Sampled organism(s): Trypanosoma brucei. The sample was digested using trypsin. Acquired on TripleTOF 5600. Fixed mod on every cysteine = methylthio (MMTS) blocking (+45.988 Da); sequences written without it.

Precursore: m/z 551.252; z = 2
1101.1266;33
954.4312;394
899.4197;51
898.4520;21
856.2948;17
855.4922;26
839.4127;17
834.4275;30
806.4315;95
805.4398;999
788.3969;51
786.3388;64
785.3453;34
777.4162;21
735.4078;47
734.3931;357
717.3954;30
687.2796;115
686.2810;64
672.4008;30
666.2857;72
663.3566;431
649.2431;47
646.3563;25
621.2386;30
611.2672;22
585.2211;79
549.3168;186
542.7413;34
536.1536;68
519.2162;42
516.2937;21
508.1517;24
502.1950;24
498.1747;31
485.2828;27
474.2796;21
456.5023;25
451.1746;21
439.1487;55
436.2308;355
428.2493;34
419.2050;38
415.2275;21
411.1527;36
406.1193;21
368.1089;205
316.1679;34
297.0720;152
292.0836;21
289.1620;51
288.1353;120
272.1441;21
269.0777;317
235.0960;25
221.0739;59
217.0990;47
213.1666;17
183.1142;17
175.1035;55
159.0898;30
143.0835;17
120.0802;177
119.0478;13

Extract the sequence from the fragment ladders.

Given a precursor m/z of 551.252 and a charge of 2+, the neutral mass equals 1100.489 Da.

The y ions, taken from the C-terminus, build up from water plus a proton (19.018):
y2 289.1620: +270.1442 = a gap that fits N + R (order open)
y3 436.2308: +147.0688 = F
y4 549.3168: +113.0860 = L/I
y5 663.3566: +114.0398 = N
y6 734.3931: +71.0365 = A
y7 805.4398: +71.0467 = A
y8 954.4312: +148.9914 = C(+45.99)
MH+ exceeds the last y ion by 147.07, corresponding to F

In the b series, reading runs from the N-terminus and begins at a proton (1.007):
b2 297.0720: +296.0647 = a gap that fits C(+45.99) + F (order open)
b3 368.1089: +71.0369 = A
b4 439.1487: +71.0398 = A
b6 666.2857: +227.1370 = a gap that fits A + R, or L/I + N, or Q + V (order open)
Between the last b ion and the whole peptide (MH+ - H2O): 417.20 = residues left unassigned

So far the sequence reads FCAANLF<gap 270.1442>, with masses in place of the unread parts. L is written for L/I.

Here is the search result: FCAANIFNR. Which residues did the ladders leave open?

NR weighs 270.144, for the gap of 270.1442.
The whole peptide comes to 1100.490 Da, against 1100.489 measured.

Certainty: 99%
Assigned peaks: 120.0802 -> imm(F); 143.0835 -> AA internal; 269.0777 -> a2; 289.1620 -> y2; 292.0836 -> CAA internal; 297.0720 -> b2; 368.1089 -> b3; 406.1193 -> CAAN internal; 411.1527 -> a4; 419.2050 -> y3-NH3; 436.2308 -> y3; 439.1487 -> b4; 536.1536 -> b5-NH3; 542.7413 -> parent-NH3++; 549.3168 -> y4; 649.2431 -> b6-NH3; 663.3566 -> y5; 666.2857 -> b6; 734.3931 -> y6; 735.4078 -> y6 13C; 788.3969 -> y7-NH3; 805.4398 -> y7; 806.4315 -> y7 13C; 954.4312 -> y8
Another precursor seems to contribute: AMLVTGCGFR/2 at m/z 550.76, with 316.1679 -> b3; 516.2937 -> b5; 585.2211 -> y5; 686.2810 -> y6; 785.3453 -> y7